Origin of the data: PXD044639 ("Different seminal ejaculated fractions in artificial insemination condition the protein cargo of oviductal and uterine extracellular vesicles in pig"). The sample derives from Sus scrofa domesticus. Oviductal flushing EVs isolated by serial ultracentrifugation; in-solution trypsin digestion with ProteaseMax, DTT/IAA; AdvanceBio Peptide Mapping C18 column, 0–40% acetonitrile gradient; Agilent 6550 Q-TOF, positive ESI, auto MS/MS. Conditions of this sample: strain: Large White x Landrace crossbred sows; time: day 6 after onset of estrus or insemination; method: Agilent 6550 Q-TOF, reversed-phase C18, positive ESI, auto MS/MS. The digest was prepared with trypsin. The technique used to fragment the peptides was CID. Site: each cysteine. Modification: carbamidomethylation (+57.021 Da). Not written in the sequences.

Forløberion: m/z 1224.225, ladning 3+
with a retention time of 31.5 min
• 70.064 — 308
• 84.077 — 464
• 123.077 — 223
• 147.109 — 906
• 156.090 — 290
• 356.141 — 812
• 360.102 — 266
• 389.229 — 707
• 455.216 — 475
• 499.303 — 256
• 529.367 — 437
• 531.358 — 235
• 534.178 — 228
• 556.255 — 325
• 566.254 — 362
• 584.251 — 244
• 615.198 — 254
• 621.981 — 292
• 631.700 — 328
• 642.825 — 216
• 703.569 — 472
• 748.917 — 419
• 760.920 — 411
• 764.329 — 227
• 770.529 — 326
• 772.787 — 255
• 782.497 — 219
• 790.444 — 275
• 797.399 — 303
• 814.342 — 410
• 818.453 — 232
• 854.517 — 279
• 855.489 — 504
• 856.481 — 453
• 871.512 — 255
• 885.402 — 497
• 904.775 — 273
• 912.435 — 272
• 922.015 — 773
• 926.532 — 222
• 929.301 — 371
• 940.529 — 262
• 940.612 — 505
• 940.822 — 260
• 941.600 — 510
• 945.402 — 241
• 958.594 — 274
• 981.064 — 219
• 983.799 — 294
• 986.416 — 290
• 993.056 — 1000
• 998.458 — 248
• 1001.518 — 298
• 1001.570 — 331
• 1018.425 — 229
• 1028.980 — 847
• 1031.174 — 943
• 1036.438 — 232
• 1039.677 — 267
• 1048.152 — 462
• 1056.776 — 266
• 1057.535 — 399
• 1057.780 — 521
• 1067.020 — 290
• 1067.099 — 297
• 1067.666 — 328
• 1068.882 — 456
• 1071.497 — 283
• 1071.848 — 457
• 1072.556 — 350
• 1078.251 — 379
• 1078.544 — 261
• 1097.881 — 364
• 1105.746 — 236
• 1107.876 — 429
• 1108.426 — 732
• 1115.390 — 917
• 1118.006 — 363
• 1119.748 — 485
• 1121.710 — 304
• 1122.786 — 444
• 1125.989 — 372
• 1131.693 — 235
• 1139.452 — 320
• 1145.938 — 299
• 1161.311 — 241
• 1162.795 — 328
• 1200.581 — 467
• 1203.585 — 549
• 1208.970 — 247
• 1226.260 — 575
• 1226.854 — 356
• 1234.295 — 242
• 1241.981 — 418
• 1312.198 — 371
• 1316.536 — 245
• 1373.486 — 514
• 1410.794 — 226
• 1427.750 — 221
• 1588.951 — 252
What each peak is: 70.064 imm P; 147.109 y1; 529.367 y5; 566.254 b6-H2O; 814.342 b8; 855.489 y16 2+; 940.612 y9; 1039.677 y10
Ranked matches:
* EPGTQAETLDSDSDGEDDVPEEVESVIGQLLVGLK: 60%
* something else: 40%
Measured neutral mass: 3669.653 Da